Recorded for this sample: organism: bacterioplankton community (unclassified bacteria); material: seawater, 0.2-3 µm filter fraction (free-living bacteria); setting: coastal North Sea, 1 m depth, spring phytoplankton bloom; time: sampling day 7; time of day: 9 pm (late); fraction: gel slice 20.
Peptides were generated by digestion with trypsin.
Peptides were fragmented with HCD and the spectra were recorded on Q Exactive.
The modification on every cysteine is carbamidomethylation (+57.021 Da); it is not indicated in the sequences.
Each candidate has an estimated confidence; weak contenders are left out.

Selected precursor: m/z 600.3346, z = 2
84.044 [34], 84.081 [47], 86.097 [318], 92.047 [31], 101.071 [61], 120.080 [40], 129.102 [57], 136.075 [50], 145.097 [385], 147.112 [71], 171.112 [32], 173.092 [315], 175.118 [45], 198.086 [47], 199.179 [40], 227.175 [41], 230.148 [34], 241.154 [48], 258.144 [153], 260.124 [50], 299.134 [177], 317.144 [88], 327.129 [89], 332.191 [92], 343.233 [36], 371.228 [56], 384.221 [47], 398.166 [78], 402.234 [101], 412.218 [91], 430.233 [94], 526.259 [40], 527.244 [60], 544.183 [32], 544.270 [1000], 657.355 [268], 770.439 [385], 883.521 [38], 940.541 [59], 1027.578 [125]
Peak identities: 147.11 -> y1 +K, 332.19 -> y3 +NA, 544.27 -> y5 +PD, 657.36 -> y6 +I, 770.44 -> y7 +I, 883.52 -> y8 +I, 940.54 -> y9 +G, 1027.58 -> y10 +S, 173.09 -> b2 +TA, 260.12 -> b3 +S, 317.14 -> b4 +G, 430.23 -> b5 +I, 129.10 -> y1-H2O, 526.26 -> y5-H2O, 527.24 -> y5-NH3, 299.13 -> b4-H2O, 412.22 -> b5-H2O, 145.10 -> a2, 402.23 -> a5, 171.11 -> int. GI, 199.18 -> int. II-CO, 227.18 -> int. II, 258.14 -> int. SGI, 327.13 -> int. PDN, 371.23 -> int. SGII, 398.17 -> int. PDNA, 84.08 -> imm K-NH3, 86.10 -> imm L/I
Shortlist:
* TASGIIIPDNAK 99%
Modified residues: none; Calculated mass: 1198.6558 Da; Intensity explained: 90%; Bond coverage: 8 of 11; Neutral mass: 1198.655 Da; Cleavage: one end was not made by the enzyme; Order not fixed by the main ion series: T1-A2, P8-D9, N10-A11